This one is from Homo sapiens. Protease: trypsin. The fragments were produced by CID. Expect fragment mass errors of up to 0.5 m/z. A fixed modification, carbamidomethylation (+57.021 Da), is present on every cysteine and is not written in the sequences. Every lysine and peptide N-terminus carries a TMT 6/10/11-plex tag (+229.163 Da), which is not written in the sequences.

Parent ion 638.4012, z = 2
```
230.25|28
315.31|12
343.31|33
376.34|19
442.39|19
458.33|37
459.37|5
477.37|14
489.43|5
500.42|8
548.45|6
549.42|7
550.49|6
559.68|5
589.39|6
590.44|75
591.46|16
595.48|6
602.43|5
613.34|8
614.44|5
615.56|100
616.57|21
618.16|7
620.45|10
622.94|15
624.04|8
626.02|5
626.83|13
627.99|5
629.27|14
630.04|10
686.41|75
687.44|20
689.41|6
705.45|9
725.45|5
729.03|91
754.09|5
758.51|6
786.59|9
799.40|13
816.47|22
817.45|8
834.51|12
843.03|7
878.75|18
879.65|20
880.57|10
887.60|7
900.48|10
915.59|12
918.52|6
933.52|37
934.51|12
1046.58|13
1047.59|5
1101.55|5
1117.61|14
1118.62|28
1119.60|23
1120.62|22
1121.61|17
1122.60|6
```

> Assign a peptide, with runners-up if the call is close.
1) LVT[Formyl]DLTK (0.90)

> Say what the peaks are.
b4 at 686.41, y3 at 590.44, y6 at 933.52, y6-H2O(2+) at 458.33, b1 at 343.31, y5-H2O at 816.47, y1 at 376.34, b2 at 442.39, y3 M+1 at 591.46, p-H2O(2+) at 629.27, y2 at 477.37, b5 at 799.40, y6 M+1 at 934.51, y5 at 834.51, y6-H2O at 915.59, a1 at 315.31, b6 at 900.48, y4 at 705.45